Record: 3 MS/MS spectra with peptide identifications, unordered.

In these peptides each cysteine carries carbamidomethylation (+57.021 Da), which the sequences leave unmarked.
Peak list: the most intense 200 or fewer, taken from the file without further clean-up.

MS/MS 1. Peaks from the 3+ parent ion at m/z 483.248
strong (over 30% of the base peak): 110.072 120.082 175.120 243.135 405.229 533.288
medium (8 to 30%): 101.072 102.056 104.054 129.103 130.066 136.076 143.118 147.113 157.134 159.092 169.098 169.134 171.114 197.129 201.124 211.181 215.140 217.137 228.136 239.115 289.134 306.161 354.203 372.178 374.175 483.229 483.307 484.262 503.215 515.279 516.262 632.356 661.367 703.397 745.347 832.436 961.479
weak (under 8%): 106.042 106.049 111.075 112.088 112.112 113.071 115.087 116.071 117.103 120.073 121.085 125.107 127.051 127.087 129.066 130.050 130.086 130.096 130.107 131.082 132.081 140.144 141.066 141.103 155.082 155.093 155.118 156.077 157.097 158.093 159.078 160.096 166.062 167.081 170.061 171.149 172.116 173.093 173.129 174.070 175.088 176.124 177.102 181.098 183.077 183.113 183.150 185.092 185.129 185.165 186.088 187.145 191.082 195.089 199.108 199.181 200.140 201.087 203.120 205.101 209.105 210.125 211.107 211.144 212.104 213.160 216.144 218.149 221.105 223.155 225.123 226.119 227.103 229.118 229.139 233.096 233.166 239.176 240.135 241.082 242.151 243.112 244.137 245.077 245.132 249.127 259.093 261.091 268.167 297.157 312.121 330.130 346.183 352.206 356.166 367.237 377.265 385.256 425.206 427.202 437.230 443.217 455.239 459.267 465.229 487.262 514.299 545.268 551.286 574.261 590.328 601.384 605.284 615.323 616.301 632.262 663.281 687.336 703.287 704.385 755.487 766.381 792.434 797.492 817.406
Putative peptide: LEMLEEAVQVMR [0.99]
Chemical formula: C61H106N16O20S2 | Calculated monoisotopic mass: 1446.7211 Da | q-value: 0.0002 | Taxon: Streptomyces rimosus
Annotation: 101.07 immonium Q; 102.06 immonium E; 104.05 immonium M; 112.09 immonium R-NH3; 143.12 int AV-CO; 158.09 y1-NH3+; 171.11 int AV; 173.09 int EA-CO; 175.12 y1+; 176.12 y1+ M+1; 183.08 int EA-H2O; 200.14 int VQ-CO; 201.09 int EA; 203.12 y3++; 215.14 a2+; 216.14 a2+ M+1; 217.14 int ML-CO; 225.12 b2-H2O+; 228.14 int VQ; 229.14 int VQ M+1; 233.10 int EM-CO; 241.08 int EE-H2O; 243.14 b2+; 244.14 b2+ M+1; 245.13 int ML; 259.09 int EE; 261.09 int EM; 289.13 y2-NH3+; 306.16 y2+; 312.12 int EEA-H2O; 330.13 int EEA; 346.18 a3+; 356.17 b3-H2O+; 372.18 int LEE; 374.18 b3+; 405.23 y3+; 443.22 int LEEA; 459.27 a4+; 487.26 b4+; 515.28 y4-H2O+; 516.26 y4-NH3+; 533.29 y4+; 616.30 b5+; 632.36 y5+; 703.40 y6+; 745.35 b6+; 832.44 y7+; 961.48 y8+

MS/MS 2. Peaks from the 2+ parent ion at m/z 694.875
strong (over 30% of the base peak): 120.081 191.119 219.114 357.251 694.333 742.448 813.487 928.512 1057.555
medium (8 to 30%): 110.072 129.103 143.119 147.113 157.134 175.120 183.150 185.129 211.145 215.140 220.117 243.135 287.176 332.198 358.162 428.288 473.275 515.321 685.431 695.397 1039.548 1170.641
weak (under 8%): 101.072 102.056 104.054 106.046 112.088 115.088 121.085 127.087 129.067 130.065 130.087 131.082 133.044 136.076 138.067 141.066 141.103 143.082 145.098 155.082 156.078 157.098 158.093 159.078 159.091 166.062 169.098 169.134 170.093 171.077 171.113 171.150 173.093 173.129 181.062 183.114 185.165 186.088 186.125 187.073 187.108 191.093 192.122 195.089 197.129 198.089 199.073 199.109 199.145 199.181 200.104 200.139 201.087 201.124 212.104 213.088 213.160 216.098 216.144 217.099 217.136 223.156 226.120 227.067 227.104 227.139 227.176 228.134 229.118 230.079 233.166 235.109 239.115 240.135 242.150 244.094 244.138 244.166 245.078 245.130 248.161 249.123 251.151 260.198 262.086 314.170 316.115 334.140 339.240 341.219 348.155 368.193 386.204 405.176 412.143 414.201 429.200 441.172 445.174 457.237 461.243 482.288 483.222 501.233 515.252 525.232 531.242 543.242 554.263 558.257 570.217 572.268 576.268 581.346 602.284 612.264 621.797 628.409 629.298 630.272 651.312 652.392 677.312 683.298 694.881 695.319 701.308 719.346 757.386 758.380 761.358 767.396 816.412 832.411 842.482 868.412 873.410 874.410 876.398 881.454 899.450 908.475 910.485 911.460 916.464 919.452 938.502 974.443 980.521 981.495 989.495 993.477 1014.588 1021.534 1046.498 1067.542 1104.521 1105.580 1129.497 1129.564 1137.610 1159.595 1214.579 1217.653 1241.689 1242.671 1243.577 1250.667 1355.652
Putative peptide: FALEDAGGLSAPIK [0.99]
Chemical formula: C63H101N15O20 | Calculated monoisotopic mass: 1387.7347 Da | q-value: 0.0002 | Taxon: Streptomyces rimosus
Annotation: 101.07 int AG-CO; 102.06 immonium E; 120.08 immonium F; 121.09 immonium F M+1; 129.07 int AG; 129.10 y1-H2O+; 130.09 y1-NH3+; 131.08 int SA-CO; 141.07 int SA-H2O; 141.10 int AP-CO; 143.12 int GL-CO; 147.11 y1+; 157.13 int AL-CO; 159.08 int SA; 169.10 int AP; 171.11 int GL; 173.13 int LS-CO; 183.11 int LS-H2O; 183.15 int PI-CO; 185.13 int AL; 186.09 int AGG; 187.07 int DA; 191.12 a2+; 192.12 a2+ M+1; 201.12 int LS; 211.15 int PI; 215.14 int LE-CO; 216.14 int LE-CO M+1; 219.11 b2+; 220.12 b2+ M+1; 227.07 int ED-H2O; 228.13 int GGL; 243.14 int LE; 244.09 int DAG; 244.14 int LE M+1; 245.08 int ED; 260.20 y2+; 314.17 int ALE; 316.12 int EDA; 332.20 b3+; 339.24 y3-H2O+; 357.25 y3+; 358.16 int LED; 428.29 y4+; 429.20 int ALED; 461.24 b4+; 515.32 y5+; 558.26 b5-H2O+; 576.27 b5+; 628.41 y6+; 629.30 b6-H2O+; 685.43 y7+; 694.88 prec++; 742.45 y8+; 813.49 y9+; 928.51 y10+; 1039.55 y11-H2O+; 1057.56 y11+; 1129.56 b12+; 1170.64 y12+; 1241.69 y13+

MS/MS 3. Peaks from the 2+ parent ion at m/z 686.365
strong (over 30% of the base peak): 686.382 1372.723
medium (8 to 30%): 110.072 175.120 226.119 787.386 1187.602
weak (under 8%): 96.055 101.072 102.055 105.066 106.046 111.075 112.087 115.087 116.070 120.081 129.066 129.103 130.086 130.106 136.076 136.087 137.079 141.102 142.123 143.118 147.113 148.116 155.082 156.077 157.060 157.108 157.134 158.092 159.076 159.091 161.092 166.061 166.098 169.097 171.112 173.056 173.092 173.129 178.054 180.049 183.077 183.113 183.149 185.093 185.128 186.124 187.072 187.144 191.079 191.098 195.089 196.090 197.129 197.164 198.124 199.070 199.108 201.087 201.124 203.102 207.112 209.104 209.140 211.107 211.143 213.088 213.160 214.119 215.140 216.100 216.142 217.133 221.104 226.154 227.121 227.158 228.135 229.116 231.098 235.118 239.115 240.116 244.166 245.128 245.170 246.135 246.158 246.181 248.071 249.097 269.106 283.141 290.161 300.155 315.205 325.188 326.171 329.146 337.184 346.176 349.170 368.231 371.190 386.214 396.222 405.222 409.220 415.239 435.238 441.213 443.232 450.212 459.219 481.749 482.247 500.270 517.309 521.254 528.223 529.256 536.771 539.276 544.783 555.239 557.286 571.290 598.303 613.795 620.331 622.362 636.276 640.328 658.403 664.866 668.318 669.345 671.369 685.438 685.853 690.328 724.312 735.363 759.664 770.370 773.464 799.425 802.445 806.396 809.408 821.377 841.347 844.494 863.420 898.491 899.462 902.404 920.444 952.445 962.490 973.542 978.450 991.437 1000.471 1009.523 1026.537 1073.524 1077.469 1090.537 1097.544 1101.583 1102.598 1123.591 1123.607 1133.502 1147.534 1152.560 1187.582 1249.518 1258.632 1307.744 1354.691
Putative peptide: IAPQVGAYHLM[Oxidation]R [0.98]
Chemical formula: C61H98N18O16S | Calculated monoisotopic mass: 1370.7129 Da | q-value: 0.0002 | Taxon: Streptomyces rimosus
Annotation: 101.07 immonium Q; 110.07 immonium H; 111.08 immonium H M+1; 112.09 immonium R-NH3; 136.08 immonium Y; 137.08 immonium Y M+1; 157.11 y1-H2O+; 157.13 a2+; 158.09 y1-NH3+; 175.12 y1+; 185.13 b2+; 228.14 int VGA; 325.19 int PQV; 396.22 int APQV; 435.24 y3+; 481.75 y8++; 482.25 y8++ M+1; 735.36 y5+; 799.43 y7-CH4SO+; 806.40 y6+; 863.42 y7+; 898.49 y8-CH4SO+; 962.49 y8+; 1073.52 y9-NH3+; 1090.54 y9+; 1123.61 y10-CH4SO+; 1187.60 y10+; 1258.63 y11+

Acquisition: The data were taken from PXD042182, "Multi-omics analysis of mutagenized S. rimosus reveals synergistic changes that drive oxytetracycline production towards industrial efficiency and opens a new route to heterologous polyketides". Biological source: Streptomyces rimosus subsp. rimosus. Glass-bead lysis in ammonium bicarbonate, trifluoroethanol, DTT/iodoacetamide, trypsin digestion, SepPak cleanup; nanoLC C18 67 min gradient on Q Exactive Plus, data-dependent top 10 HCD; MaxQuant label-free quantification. Protease used: trypsin. The peak lists were processed by MaxQuant, which moves fragments of known charge to their 1+ m/z.